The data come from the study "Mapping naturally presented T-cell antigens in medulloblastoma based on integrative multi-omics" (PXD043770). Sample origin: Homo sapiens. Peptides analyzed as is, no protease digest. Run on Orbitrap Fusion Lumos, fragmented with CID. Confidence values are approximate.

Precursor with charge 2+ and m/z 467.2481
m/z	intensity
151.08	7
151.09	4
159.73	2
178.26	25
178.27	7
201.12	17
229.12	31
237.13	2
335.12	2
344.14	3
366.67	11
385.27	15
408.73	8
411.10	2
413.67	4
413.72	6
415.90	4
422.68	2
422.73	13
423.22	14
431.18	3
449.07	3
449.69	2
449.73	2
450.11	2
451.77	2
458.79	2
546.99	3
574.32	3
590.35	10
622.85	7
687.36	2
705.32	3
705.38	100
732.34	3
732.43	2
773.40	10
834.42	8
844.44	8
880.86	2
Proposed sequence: VEDSKTLAA (high)
Mods: none; Monoisotopic mass: 932.4815 Da; Explained intensity: 59%; From protein: Structural maintenance of chromosomes protein 2 (SMC2, O95347); Position in protein: 339-347; Observed mass: 932.482 Da; Order not fixed by the main ion series: K5-L7
Fragment annotation:
y6+: 590.35
y7+ +D: 705.38
y8+ +E: 834.42
b2+ +VE: 229.12
b3+ +D: 344.14
b4+ +S: 431.18
b7+ +KTL: 773.40
b8+ +A: 844.44
b8++: 422.73
y7-H2O+: 687.36
b8-H2O++: 413.72
a2+: 201.12